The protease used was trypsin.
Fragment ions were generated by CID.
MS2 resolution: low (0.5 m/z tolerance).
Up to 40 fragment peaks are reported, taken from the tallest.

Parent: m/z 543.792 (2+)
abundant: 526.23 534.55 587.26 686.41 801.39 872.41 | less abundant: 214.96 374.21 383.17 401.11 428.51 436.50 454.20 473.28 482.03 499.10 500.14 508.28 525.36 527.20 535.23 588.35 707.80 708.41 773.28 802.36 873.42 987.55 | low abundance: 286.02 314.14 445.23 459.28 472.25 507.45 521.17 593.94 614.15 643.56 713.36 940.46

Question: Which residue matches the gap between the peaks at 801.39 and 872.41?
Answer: Here the gap is 71.02, a match for alanine (A) with its residue mass of 71.04.

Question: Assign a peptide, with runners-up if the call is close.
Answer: VDADVNVNLK
Estimated confidence: 0.99

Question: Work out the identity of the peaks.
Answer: b2 = 214.96, b3 = 286.02, y3 = 374.21, b4-H2O = 383.17, b4 = 401.11, a5 = 472.25, y4 = 473.28, b5 = 500.14, precursor-H2O²⁺ = 534.55, y5 = 587.26, y5 13C = 588.35, b6 = 614.15, y6 = 686.41, b7 = 713.36, y7 = 801.39, y7 13C = 802.36, y8 = 872.41, y8 13C = 873.42, b9 = 940.46, y9 = 987.55